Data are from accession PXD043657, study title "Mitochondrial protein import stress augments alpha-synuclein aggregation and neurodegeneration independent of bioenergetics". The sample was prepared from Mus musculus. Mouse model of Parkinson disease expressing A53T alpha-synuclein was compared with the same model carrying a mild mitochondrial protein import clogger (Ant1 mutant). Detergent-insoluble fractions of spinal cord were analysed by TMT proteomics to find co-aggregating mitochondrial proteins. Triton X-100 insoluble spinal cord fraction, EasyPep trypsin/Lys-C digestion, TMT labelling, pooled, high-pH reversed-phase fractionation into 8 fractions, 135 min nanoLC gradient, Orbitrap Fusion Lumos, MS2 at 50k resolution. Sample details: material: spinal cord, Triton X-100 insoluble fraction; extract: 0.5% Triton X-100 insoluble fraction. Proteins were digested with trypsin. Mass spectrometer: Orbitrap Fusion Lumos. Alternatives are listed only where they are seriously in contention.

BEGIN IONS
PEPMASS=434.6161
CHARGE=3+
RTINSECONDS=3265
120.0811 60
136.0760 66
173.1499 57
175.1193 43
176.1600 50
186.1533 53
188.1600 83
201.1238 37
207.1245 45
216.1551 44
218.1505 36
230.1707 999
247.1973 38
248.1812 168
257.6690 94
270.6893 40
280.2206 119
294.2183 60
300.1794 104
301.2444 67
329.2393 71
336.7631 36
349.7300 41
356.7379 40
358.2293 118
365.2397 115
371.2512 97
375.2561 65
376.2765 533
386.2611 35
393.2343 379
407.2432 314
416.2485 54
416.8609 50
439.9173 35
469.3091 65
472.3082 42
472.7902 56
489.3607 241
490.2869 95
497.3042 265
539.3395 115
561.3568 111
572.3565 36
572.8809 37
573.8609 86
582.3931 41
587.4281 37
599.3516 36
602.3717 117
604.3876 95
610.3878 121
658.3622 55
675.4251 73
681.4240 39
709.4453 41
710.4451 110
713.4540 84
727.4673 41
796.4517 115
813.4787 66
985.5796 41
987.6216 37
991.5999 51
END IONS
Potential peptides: {"(+229.16)-QRLADLK(+229.16)": "high"}
Modifications: a TMT 6/10/11-plex tag on the N-terminus and a TMT 6/10/11-plex tag on K7; Calculated monoisotopic mass: 1300.8233 Da; Bond coverage: 6 of 6; Source protein: Spectrin beta chain, non-erythrocytic 1 (Sptbn1, Q62261); Position in protein: 1565-1571; Organism: Mus musculus; Measured neutral mass: 1300.826 Da; Order taken from the database: none
Peak labels: tag ion at 230.1707; b2++ at 257.6690; b4++ at 349.7300; b1 at 358.2293; y1 at 376.2765; b5++ at 407.2432; y2 at 489.3607; b2-NH3 at 497.3042; y3 at 604.3876; b3-NH3 at 610.3878; y4 at 675.4251; b4-NH3 at 681.4240; b5-NH3 at 796.4517; b5 at 813.4787